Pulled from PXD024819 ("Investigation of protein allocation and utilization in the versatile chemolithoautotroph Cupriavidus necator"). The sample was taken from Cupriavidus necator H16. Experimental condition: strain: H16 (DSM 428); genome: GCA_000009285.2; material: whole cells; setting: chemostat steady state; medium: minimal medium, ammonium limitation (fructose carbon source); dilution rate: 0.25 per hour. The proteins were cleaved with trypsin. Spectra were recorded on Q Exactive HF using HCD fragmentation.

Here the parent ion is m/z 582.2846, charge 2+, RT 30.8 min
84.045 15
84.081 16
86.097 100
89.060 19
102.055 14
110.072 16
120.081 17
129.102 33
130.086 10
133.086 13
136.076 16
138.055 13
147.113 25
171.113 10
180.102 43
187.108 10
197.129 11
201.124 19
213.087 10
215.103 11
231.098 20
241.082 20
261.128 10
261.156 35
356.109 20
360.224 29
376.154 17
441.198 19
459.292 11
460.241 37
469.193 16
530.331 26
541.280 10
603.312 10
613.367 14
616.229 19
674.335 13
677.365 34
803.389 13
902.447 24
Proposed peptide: EEDIM(ox)AVVNK, near certain, 99%
Modified residues: oxidation on M5 | Error: +0.6 ppm | Intensity explained: 61% | Cleavages seen: 6 of 9 | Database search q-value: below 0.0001 | From protein: Co-chaperonin GroES (groES, Q0KDR8) | Location: 87-96 | Residues the ladder does not order: E1-I4
Peak labels:
- 84.045: immonium E-H2O
- 84.081: immonium K-NH3
- 86.097: immonium L/I
- 102.055: a1
- 129.102: y1-H2O
- 130.086: y1-NH3
- 147.113: y1
- 171.113: internal AV
- 231.098: a2
- 241.082: b2-H2O
- 261.128: internal IM(ox)
- 261.156: y2
- 356.109: b3-H2O
- 360.224: y3
- 376.154: internal DIM(ox)
- 459.292: y4
- 469.193: b4-H2O
- 530.331: y5
- 613.367: y6-CH4SO
- 616.229: b5-H2O
- 677.365: y6